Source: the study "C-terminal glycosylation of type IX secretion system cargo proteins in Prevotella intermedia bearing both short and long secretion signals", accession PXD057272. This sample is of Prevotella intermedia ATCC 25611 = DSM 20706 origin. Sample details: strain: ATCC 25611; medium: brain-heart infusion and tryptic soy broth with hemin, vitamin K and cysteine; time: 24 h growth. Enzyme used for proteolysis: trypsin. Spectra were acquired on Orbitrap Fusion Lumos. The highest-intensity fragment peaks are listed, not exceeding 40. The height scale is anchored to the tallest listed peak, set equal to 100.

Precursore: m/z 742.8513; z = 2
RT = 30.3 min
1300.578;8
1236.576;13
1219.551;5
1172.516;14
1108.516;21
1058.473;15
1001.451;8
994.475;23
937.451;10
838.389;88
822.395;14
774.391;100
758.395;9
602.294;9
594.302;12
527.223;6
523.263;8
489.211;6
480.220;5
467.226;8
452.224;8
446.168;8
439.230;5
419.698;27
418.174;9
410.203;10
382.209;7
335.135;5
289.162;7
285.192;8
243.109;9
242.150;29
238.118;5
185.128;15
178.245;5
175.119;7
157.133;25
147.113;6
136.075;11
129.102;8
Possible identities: no confident match
Observed mass: 1483.688 Da